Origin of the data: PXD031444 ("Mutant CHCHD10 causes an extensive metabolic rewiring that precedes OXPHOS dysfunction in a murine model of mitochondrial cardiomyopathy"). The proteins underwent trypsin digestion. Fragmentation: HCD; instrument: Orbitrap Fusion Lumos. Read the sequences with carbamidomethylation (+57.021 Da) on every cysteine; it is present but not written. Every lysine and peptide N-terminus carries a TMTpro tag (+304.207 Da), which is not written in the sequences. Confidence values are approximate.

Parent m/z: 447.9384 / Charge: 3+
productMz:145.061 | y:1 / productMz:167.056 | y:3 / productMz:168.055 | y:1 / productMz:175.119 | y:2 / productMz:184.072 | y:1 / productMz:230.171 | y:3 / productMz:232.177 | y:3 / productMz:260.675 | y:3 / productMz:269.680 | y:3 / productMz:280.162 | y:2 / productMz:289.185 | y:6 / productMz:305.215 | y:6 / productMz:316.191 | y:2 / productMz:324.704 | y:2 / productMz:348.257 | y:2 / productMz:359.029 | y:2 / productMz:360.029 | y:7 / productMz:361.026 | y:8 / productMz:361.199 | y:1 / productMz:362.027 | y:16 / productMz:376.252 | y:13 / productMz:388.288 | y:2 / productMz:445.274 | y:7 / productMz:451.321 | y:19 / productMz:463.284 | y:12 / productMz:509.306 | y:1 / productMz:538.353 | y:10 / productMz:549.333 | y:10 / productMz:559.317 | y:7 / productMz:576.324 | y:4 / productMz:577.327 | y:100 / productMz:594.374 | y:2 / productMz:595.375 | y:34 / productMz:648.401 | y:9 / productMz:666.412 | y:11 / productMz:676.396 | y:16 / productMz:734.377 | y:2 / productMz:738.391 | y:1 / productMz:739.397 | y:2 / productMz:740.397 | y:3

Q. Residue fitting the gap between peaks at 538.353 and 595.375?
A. The interval measures 57.022 and matches glycine (G), residue mass 57.021.

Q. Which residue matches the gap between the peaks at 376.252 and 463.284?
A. Here the gap is 87.032, a match for serine (S) with its residue mass of 87.032.

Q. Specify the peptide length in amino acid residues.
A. The peptide is 8 residues long.

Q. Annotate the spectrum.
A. [(451.32, "y1"), (538.35, "y2"), (269.68, "y2^2"), (595.38, "y3"), (666.41, "y4"), (376.25, "b1"), (463.28, "b2"), (577.33, "b3"), (676.40, "b4"), (260.68, "y2-H2O^2"), (289.19, "y3-H2O^2"), (648.40, "y4-H2O"), (324.70, "y4-H2O^2"), (445.27, "b2-H2O"), (559.32, "b3-H2O"), (348.26, "a1"), (549.33, "a3"), (145.06, "internal GS"), (305.22, "tag ion")]

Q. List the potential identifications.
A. ASNVAGSK
Match probability: 0.99

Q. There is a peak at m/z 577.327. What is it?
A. The signal at m/z 577.327 corresponds to b3, namely the first 3 residues (ASN), charge 1+.

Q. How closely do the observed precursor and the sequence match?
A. Compared with the calculated m/z (447.9376), the error amounts to +1.8 ppm.

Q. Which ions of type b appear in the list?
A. b1, b2, b3 and b4.